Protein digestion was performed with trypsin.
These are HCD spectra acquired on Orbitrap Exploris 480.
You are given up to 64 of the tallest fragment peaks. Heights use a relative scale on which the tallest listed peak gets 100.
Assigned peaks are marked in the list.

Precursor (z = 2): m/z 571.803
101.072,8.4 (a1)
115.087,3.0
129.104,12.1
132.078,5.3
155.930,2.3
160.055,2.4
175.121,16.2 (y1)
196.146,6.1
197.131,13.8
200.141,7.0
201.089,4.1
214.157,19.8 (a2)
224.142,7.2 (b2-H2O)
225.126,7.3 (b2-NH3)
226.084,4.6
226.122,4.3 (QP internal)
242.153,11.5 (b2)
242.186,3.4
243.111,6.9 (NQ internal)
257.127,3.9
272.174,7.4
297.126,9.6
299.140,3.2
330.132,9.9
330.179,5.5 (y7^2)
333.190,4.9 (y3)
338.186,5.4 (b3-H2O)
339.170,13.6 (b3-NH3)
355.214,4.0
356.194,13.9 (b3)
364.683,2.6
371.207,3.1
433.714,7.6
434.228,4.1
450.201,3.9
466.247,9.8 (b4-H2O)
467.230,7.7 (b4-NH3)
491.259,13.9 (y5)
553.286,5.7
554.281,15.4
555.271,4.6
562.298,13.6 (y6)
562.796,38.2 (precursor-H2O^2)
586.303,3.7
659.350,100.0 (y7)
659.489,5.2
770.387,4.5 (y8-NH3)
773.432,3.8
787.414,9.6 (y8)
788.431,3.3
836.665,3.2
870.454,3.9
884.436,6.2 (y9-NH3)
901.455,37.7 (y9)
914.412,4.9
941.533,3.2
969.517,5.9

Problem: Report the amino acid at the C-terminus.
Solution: R, arginine.

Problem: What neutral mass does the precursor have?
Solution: Result 1141.591 Da; calc: (m/z − 1.00728) × 2.

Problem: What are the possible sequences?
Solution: QLNQPAGTSAR (confidence 99%)

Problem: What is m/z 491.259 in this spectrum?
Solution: The signal at m/z 491.259 corresponds to y5, namely the last 5 residues (GTSAR), charge 1+.